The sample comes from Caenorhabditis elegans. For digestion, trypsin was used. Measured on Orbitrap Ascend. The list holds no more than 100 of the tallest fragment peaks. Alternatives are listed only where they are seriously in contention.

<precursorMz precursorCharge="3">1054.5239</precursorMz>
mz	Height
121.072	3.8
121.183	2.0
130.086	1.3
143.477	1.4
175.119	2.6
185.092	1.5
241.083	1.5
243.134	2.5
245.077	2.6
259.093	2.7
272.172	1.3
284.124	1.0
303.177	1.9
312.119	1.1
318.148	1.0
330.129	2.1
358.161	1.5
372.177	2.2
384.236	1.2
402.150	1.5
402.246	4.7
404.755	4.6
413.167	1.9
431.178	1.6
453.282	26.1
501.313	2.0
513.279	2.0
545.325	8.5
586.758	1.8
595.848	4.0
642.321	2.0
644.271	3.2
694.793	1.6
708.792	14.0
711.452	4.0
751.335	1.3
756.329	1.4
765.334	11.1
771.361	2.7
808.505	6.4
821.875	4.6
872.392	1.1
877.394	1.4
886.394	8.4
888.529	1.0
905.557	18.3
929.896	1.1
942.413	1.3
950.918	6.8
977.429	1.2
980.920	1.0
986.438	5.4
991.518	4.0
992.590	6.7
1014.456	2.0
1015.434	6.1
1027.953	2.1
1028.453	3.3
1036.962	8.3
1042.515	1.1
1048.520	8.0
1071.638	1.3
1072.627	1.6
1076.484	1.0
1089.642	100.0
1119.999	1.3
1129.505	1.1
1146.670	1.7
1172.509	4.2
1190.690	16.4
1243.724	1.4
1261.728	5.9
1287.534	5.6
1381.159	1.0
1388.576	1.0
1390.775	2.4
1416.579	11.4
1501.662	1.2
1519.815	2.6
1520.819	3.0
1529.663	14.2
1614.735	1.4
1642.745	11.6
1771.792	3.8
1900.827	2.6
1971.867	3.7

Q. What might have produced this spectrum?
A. (+28.03)-RQVEEEDEEDELIEEATPSPPPIVVQR [very likely]

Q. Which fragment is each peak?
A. 175.119 = y1+, 303.177 = y2+, 402.246 = y3+, 501.313 = y4+, 711.452 = y6+, 808.505 = y7+, 404.755 = y7++, 905.557 = y8+, 453.282 = y8++, 992.590 = y9+, 1089.642 = y10+, 545.325 = y10++, 1190.690 = y11+, 595.848 = y11++, 1261.728 = y12+, 1390.775 = y13+, 1519.815 = y14+, 1172.509 = b9+, 586.758 = b9++, 1287.534 = b10+, 644.271 = b10++, 1416.579 = b11+, 708.792 = b11++, 1529.663 = b12+, 765.334 = b12++, 1642.745 = b13+, 821.875 = b13++, 1771.792 = b14+, 886.394 = b14++, 1900.827 = b15+, 950.918 = b15++, 1971.867 = b16+, 986.438 = b16++, 1036.962 = b17++, 384.236 = y3-H2O+, 888.529 = y8-NH3+, 1071.638 = y10-H2O+, 1243.724 = y12-H2O+, 756.329 = b12-H2O++, 877.394 = b14-H2O++, 942.413 = b15-NH3++, 977.429 = b16-H2O++, 1027.953 = b17-H2O++, 1028.453 = b17-NH3++, 1076.484 = b18-H2O++, 1119.999 = b19-H2O++, 1388.576 = a11+, 1501.662 = a12+, 1048.520 = parent-H2O+++, 185.092 = int(PS), 241.083 = int(EE-H2O), 243.134 = int(EL), 245.077 = int(ED), 259.093 = int(EE), 312.119 = int(EEA-H2O), 330.129 = int(EEA), 358.161 = int(VEE), 372.177 = int(IEE), 431.178 = int(EEAT), 1520.819 = y14+ M+1

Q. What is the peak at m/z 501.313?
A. At m/z 501.313 the ion is y4+, which denotes the last 4 residues (VVQR), charge 1+.

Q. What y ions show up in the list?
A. y1, y2, y3, y4, y6, y7, y8, y9, y10, y11, y12, y13 and y14.

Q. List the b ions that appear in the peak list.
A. b9, b10, b11, b12, b13, b14, b15, b16 and b17.

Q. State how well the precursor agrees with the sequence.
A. The error is +2.7 ppm relative to the theoretical m/z of 1054.5210.